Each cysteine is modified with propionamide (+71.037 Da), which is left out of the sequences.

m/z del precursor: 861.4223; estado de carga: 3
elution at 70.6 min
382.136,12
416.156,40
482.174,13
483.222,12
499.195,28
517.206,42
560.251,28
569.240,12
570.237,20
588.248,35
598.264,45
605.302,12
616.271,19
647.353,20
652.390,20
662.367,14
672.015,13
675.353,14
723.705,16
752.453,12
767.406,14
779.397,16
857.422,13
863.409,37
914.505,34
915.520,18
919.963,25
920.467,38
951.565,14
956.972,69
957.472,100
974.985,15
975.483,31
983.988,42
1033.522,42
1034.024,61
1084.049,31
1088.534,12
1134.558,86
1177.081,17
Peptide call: NDWTVQNCDLDQQSIVHIVQR
Chance of being right: 90%
Other contenders: -
Formula: C109H172N34O37S; Matched intensity: 46%; Bonds covered: 7 of 20; Measured neutral mass: 2581.245 Da
Fragment assignments:
416.156	b3
499.195	b4-H2O
517.206	b4
598.264	b5-H2O
616.271	b5
652.390	y5
767.406	y13-NH3²⁺
919.963	y15²⁺
920.467	y15²⁺ iso1
951.565	y8
974.985	y16-H2O²⁺
975.483	y16-NH3²⁺
983.988	y16²⁺
1033.522	y17²⁺
1034.024	y17²⁺ iso1
1084.049	y18²⁺
1177.081	y19²⁺

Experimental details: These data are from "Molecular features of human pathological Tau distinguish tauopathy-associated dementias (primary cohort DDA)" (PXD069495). The specimen is from Homo sapiens. Experimental condition: material: cerebral cortex; clinical group: chronic traumatic encephalopathy; extract: sarkosyl-insoluble fraction. Digest: trypsin. The instrument in this experiment was timsTOF Pro.